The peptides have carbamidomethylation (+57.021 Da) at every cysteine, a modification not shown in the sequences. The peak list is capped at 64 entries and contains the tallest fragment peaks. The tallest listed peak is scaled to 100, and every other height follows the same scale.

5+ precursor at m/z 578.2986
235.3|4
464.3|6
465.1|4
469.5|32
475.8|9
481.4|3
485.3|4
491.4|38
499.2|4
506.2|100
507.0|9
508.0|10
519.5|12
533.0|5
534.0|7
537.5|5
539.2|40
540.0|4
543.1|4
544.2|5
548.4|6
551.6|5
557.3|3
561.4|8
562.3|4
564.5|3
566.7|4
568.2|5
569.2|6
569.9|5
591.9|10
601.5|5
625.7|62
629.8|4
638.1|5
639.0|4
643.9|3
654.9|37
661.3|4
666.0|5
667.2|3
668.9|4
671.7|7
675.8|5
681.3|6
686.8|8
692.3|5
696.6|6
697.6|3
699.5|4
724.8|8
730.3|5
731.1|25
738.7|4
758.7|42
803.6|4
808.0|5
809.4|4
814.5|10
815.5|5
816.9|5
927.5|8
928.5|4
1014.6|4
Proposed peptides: no confident match

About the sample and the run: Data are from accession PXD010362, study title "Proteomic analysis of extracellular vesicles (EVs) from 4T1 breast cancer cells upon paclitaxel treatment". The material is from Mus musculus. Conditions of this sample: strain: 4T1; material: extracellular vesicles; treatment: vehicle (cremophor); time: 72 h; medium: EV-depleted medium with 5% FBS. Acquired on LTQ Orbitrap Elite. Expect fragment mass errors of up to 0.5 m/z.